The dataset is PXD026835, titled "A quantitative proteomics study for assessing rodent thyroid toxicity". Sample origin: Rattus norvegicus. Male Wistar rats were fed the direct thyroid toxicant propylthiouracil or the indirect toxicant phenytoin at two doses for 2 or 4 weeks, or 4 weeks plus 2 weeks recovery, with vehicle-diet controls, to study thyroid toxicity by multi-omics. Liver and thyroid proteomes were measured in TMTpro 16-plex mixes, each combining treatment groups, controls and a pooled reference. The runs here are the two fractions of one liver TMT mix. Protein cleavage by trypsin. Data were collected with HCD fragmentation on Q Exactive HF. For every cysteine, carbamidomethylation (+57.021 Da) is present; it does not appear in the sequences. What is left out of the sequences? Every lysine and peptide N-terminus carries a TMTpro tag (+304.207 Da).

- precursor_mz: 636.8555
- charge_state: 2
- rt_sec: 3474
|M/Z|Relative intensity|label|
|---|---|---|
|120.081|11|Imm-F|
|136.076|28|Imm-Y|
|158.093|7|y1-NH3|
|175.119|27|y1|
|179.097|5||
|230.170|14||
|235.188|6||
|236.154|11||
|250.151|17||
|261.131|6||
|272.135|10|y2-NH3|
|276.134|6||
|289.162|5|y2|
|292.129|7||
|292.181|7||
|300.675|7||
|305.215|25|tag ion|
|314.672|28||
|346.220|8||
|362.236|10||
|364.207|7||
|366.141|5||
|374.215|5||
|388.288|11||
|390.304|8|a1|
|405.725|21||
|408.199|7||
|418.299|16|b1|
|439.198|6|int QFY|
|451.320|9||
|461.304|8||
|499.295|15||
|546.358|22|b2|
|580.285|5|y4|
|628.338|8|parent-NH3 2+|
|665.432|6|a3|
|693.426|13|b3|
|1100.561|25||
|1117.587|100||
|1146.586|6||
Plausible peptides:
1. LQFYQNR [0.99]
Modifications: only the fixed ones
Mass error: +1.4 ppm
Intensity explained: 36%